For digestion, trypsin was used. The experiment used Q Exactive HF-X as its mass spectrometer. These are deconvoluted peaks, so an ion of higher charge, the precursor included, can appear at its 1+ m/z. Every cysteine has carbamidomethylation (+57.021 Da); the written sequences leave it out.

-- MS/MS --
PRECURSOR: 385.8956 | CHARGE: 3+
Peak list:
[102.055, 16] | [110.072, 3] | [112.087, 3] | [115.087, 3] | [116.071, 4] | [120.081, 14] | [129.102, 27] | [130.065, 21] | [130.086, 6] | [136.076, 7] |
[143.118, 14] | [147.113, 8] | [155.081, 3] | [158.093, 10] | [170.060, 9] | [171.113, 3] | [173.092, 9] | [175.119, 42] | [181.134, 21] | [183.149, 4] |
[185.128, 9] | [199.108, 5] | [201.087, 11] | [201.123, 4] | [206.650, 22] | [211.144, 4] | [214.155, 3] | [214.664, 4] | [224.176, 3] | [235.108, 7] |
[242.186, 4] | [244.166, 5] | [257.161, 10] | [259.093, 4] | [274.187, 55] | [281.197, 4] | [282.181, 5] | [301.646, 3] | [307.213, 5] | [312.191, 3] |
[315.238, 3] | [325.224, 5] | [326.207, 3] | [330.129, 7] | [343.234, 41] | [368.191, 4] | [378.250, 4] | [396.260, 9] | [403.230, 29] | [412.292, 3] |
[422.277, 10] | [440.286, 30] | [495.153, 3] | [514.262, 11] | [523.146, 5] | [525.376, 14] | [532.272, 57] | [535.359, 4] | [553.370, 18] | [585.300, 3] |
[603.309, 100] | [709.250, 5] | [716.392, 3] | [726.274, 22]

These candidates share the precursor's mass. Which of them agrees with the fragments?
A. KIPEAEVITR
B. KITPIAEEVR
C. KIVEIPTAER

The answer is KITPIAEEVR, option B.

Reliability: very strong
Fragment assignments: 102.055 is immonium E; 112.087 is immonium R-NH3; 158.093 is y1-NH3; 171.113 is internal TP-CO; 173.092 is internal AE-CO; 175.119 is y1; 183.149 is internal PI-CO; 185.128 is internal IA; 199.108 is internal TP; 201.087 is internal AE; 211.144 is internal PI; 224.176 is b2-H2O; 242.186 is b2; 257.161 is y2-NH3; 259.093 is internal EE; 274.187 is y2; 282.181 is internal PIA; 312.191 is internal ITP; 315.238 is a3; 325.224 is b3-H2O; 326.207 is b3-NH3; 330.129 is internal AEE; 343.234 is b3; 403.230 is y3; 412.292 is a4; 422.277 is b4-H2O; 440.286 is b4; 514.262 is y4-H2O; 525.376 is a5; 532.272 is y4; 535.359 is b5-H2O; 553.370 is b5; 585.300 is y5-H2O; 603.309 is y5; 716.392 is y6